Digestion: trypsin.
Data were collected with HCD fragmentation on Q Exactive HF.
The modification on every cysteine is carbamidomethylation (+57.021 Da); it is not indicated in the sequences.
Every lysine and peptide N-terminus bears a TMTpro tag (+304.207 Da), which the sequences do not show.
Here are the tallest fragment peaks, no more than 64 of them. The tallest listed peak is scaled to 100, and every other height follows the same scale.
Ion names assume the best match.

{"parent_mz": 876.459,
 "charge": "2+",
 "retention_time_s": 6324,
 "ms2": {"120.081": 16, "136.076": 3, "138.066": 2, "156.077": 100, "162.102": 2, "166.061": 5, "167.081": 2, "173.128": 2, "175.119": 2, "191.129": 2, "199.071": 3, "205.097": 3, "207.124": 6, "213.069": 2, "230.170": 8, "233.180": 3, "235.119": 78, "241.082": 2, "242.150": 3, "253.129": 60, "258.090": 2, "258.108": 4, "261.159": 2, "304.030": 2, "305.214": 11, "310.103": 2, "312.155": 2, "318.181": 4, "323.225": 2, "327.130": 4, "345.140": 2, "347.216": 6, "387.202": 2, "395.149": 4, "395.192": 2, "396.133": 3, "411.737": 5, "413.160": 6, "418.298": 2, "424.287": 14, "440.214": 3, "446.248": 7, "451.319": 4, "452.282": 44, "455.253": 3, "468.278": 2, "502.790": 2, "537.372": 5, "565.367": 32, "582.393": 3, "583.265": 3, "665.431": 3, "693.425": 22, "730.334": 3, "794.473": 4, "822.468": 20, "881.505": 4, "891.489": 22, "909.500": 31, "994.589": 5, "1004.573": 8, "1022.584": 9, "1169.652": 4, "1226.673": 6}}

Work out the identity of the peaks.
156.08 y1+, 253.13 y2+, 413.16 y3+, 583.27 y5+, 730.33 y6+, 452.28 b1+, 565.37 b2+, 693.43 b3+, 822.47 b4+, 909.50 b5+, 1022.58 b6+, 1169.65 b7+, 1226.67 b8+, 138.07 y1-H2O+, 235.12 y2-H2O+, 395.15 y3-H2O+, 891.49 b5-H2O+, 1004.57 b6-H2O+, 424.29 a1+, 537.37 a2+, 665.43 a3+, 794.47 a4+, 881.51 a5+, 994.59 a6+, 205.10 internal-FG, 242.15 internal-IQ, 258.09 internal-CP, 258.11 internal-QE, 261.16 internal-IF, 318.18 internal-IFG, 327.13 internal-QES-H2O, 345.14 internal-QES, 120.08 imm. F, 305.21 cleaved tag

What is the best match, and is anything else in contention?
FIQESIFGLCPH (prob. 0.99)